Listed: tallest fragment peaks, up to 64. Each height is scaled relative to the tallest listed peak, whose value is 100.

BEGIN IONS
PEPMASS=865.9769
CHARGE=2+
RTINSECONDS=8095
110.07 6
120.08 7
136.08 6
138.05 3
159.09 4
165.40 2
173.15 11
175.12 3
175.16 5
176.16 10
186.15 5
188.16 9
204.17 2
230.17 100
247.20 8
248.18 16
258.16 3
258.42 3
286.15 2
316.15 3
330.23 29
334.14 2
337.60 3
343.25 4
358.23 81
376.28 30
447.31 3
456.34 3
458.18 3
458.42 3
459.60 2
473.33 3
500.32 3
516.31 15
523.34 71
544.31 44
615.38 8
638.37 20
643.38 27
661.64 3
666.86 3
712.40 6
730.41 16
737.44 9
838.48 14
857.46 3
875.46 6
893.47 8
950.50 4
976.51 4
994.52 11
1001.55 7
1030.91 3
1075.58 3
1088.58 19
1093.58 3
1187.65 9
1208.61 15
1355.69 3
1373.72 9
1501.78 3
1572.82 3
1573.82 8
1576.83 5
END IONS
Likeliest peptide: [TMT6plex]-QWVSYTVDFK[TMT6plex] (0.99)
Modified residues: a TMT 6/10/11-plex tag on the N-terminus and a TMT 6/10/11-plex tag on K10
Molecular formula: C77[13C]8H125N15[15N]2O21
Monoisotopic mass: 1729.9445 Da
Backbone bonds with an ion: 9 of 9
Protein: Sortilin (Sort1, Q6PHU5)
Organism: Mus musculus
Fragment matches: 230.17 -> whole tag, 358.23 -> b1, 523.34 -> y2, 544.31 -> b2, 376.28 -> y1, 330.23 -> a1, 643.38 -> b3, 638.37 -> y3, 1088.58 -> y7, 730.41 -> b4, 516.31 -> a2, 1208.61 -> b8, 838.48 -> y5, 994.52 -> b6, 737.44 -> y4, 1187.65 -> y8, 1373.72 -> y9, 893.47 -> b5, 615.38 -> a3, 120.08 -> immonium F, 1001.55 -> y6, 136.08 -> immonium Y, 712.40 -> b4-18, 875.46 -> b5-18, 976.51 -> b6-18, 159.09 -> immonium W, 857.46 -> p-17^2+, 258.16 -> int(WV-28), 1093.58 -> b7, 1075.58 -> b7-18, 1355.69 -> b9, 316.15 -> int(TVD), 286.15 -> int(WV)

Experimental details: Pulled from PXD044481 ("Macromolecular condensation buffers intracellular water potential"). Organism(s): Mus musculus. Protein digestion was performed with trypsin. The instrument in this experiment was Q Exactive; ions were fragmented by HCD.